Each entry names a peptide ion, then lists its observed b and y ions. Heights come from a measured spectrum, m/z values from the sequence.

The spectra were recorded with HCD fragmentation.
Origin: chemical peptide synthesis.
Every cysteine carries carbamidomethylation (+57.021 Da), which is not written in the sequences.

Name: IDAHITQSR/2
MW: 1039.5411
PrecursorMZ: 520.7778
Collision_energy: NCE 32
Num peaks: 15
175.119 40 y(1)
229.118 150 b(2)
262.151 50 y(2)
300.155 30 b(3)
371.204 749 y(6)^2
390.210 80 y(3)
406.722 709 y(7)^2
437.214 340 b(4)
464.236 500 y(8)^2
491.257 759 y(4)
550.298 110 b(5)
604.341 999 y(5)
741.400 190 y(6)
812.437 150 y(7)
927.464 120 y(8)

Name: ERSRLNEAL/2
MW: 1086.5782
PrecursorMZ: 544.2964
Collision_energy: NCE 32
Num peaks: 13
132.102 190 y(1)
203.139 170 y(2)
265.146 110 b(4)^2
286.151 60 b(2)
321.688 40 b(5)^2
378.709 100 b(6)^2
443.230 500 b(7)^2
478.749 390 b(8)^2
479.775 999 y(8)^2
529.284 80 b(4)
642.368 30 b(5)
715.410 30 y(6)
802.442 200 y(7)

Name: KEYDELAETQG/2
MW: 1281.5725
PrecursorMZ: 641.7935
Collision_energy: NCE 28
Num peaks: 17
204.098 480 y(2)
258.145 30 b(2)
305.146 410 y(3)
389.685 40 b(6)^2
421.208 70 b(3)
425.203 140 b(7)^2
434.188 60 y(4)
489.724 100 b(8)^2
505.225 80 y(5)
536.235 130 b(4)
540.248 200 b(9)^2
618.309 30 y(6)
665.278 230 b(5)
778.362 619 b(6)
849.399 779 b(7)
978.441 999 b(8)
1079.489 330 b(9)